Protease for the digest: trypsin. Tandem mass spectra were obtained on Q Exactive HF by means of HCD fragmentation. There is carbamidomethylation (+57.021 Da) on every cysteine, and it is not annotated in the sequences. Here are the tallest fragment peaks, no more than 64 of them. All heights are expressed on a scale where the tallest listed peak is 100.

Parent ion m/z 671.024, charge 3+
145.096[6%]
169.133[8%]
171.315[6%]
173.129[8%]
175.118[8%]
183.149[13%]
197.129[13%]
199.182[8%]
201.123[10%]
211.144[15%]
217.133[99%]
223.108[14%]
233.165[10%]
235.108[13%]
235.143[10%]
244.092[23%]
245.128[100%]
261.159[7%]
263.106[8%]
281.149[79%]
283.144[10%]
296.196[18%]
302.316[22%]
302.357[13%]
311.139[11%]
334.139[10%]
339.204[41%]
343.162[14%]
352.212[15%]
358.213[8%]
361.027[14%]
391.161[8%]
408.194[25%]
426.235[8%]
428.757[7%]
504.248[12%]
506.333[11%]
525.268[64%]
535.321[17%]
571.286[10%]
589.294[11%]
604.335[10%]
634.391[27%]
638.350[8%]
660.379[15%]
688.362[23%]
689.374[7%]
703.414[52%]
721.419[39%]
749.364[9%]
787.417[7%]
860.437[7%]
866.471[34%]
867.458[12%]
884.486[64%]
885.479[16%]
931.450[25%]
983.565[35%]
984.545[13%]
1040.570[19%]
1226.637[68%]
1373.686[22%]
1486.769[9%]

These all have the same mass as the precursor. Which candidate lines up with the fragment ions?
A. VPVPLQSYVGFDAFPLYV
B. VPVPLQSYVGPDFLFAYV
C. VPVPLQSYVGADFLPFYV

VPVPLQSYVGADFLPFYV, option C. The counts of b and y ions that match are 11 for A, 9 for B and 14 for C.

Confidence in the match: almost certain, 99%
Annotation: 169.13 -> a2, 183.15 -> int(PL-CO), 197.13 -> b2, 211.14 -> int(PL), 217.13 -> int(PF-CO), 233.17 -> int(FL-CO), 244.09 -> int(GAD), 245.13 -> int(PF), 261.16 -> int(FL), 281.15 -> y2, 283.14 -> int(FY-CO), 296.20 -> b3, 311.14 -> int(FY), 334.14 -> int(ADF), 339.20 -> int(PLQ), 343.16 -> int(VGAD), 358.21 -> int(FLP), 391.16 -> int(GADF), 408.19 -> int(PFY), 426.24 -> int(PLQS), 506.33 -> b5, 525.27 -> y4, 535.32 -> int(PVPLQ), 589.29 -> int(PLQSY), 634.39 -> b6, 638.35 -> y5, 688.36 -> int(PLQSYV), 703.41 -> b7-H2O, 721.42 -> b7, 866.47 -> b8-H2O, 867.46 -> b8-NH3, 884.49 -> b8, 983.57 -> b9, 1040.57 -> b10, 1226.64 -> b12, 1373.69 -> b13, 1486.77 -> b14